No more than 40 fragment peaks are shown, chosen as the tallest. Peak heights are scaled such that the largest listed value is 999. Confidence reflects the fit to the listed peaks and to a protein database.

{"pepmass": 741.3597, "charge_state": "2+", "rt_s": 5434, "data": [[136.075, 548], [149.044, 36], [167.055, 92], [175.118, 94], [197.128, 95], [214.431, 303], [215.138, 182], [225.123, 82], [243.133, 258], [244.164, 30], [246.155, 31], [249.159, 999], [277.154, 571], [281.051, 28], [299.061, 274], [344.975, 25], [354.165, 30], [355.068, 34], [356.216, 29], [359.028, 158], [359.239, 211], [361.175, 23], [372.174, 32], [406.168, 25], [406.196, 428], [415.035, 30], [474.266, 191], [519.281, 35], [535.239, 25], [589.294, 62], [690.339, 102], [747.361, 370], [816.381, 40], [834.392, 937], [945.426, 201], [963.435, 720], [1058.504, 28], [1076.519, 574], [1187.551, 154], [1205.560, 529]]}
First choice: YLELESGTDN(deam)IAR (confident, 99%)
Modified residues: deamidation on N10
Formula: C63H100N16O25
Monoisotopic mass: 1480.7046 Da
Precursor error: +0.2 ppm
Matched intensity: 86%
Bonds covered: 11 of 12
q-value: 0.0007
Order not fixed by the main ion series: Y1-L2
Interpreted peaks: y1+ at 175.118, y2+ at 246.155, y3+ at 359.239, y4+ at 474.266, y5+ at 589.294, y6+ at 690.339, y7+ at 747.361, y8+ at 834.392, y9+ at 963.435, y10+ at 1076.519, y11+ at 1205.560, b2+ at 277.154, b3+ at 406.196, b4+ at 519.281, y8-H2O+ at 816.381, y9-H2O+ at 945.426, y10-H2O+ at 1058.504, y11-H2O+ at 1187.551, a2+ at 249.159, LE-CO internal at 215.138, LE-H2O internal at 225.123, LE internal at 243.133, ELE-H2O internal at 354.165, LEL internal at 356.216, ELE internal at 372.174, Y immonium at 136.075

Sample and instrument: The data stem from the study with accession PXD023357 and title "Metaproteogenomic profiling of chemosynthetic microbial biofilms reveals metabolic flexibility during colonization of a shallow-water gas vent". Conditions of this sample: organism: microbial mat metagenome (Epsilon- and Gammaproteobacteria); material: filamentous microbial biofilm; setting: shallow-water marine gas vent, about 3 m depth; extract: total protein, Laemmli buffer and urea, in-gel trypsin digest; method: label-free nanoLC-MS/MS, C18, Q Exactive HF, data-dependent acquisition. Enzyme: trypsin.